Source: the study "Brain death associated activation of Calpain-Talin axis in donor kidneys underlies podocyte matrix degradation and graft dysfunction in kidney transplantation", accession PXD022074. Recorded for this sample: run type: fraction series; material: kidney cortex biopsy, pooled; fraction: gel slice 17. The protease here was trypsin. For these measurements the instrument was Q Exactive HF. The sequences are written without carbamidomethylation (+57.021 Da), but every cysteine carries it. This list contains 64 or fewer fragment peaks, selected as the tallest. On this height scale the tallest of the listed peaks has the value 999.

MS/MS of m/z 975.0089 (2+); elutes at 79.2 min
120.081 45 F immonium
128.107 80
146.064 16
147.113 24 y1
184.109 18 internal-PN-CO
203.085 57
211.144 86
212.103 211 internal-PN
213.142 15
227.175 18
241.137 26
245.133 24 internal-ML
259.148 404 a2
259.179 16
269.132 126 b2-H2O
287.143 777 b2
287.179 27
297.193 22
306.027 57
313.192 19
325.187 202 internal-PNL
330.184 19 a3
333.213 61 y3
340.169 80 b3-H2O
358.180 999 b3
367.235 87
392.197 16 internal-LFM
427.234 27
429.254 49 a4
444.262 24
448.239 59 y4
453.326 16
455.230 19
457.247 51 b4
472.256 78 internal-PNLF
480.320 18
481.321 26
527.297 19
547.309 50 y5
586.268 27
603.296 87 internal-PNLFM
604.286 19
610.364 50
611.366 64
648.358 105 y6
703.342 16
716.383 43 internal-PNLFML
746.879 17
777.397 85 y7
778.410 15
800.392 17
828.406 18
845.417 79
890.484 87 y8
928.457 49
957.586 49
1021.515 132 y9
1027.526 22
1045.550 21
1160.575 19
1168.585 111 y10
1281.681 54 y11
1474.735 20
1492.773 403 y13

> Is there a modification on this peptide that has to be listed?
The answer is yes: an acetaldehyde adduct on the N-terminus and oxidation on M2.

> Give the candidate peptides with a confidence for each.
1. (+26.02)-LM(+15.99)AVPNLFMLETVDSVK, 90%